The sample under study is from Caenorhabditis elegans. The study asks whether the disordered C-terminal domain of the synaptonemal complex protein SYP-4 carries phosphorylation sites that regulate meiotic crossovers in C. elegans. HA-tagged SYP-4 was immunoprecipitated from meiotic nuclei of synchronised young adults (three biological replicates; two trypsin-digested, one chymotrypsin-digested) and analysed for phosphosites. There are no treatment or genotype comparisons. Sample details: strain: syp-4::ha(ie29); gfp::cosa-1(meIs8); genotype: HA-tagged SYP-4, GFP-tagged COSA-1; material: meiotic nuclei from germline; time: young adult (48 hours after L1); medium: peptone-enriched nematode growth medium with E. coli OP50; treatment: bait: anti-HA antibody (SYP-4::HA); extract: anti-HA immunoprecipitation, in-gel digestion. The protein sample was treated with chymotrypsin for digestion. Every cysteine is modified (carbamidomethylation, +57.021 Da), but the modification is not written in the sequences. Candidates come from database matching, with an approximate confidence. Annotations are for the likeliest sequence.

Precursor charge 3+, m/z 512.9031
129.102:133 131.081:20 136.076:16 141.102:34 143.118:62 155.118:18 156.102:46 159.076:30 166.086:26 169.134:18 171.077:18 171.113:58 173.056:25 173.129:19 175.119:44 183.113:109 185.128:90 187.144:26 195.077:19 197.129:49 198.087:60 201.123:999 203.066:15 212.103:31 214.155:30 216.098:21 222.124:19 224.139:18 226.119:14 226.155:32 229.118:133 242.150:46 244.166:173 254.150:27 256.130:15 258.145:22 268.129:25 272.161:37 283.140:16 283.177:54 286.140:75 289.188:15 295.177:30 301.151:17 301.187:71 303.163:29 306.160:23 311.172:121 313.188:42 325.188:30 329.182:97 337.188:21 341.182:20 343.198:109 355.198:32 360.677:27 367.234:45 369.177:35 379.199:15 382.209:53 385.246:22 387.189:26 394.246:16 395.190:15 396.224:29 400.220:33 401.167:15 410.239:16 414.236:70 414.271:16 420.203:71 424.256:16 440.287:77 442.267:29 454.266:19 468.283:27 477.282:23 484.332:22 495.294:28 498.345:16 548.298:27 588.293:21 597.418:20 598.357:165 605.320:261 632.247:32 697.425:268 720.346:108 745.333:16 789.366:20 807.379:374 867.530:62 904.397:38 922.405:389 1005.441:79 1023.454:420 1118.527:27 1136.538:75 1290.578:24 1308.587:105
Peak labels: y1 = 175.119, y2 = 306.160, y3 = 420.203, y4 = 548.298, y5 = 605.320, y5(2+) = 303.163, y6 = 720.346, y6(2+) = 360.677, y7 = 807.379, y8 = 922.405, y9 = 1023.454, y10 = 1136.538, y12 = 1308.587, b2 = 229.118, b3 = 286.140, b4 = 401.167, y5-17 = 588.293, y7-18 = 789.366, y7-18(2+) = 395.190, y8-18 = 904.397, y9-18 = 1005.441, y10-18 = 1118.527, y12-18 = 1290.578, b3-18 = 268.129, a2 = 201.123, a3 = 258.145, internal LG-28 = 143.118, internal LG = 171.113, internal GD = 173.056, internal DS = 203.066, internal DGK = 301.151, internal GDLT = 387.189
Candidates, best first:
1. DLGDLTDSDGKNMR	0.99
PTMs: none
Chemical formula: C60H101N19O26S
Mass error: -0.7 ppm
Share of listed intensity explained: 55%
From protein: Elongation factor Ts, mitochondrial (tsfm-1, Q20819)
Protein positions: 147-160
Organism: Caenorhabditis elegans
Precursor neutral mass: 1535.687 Da
Cleavage: one end was not made by the enzyme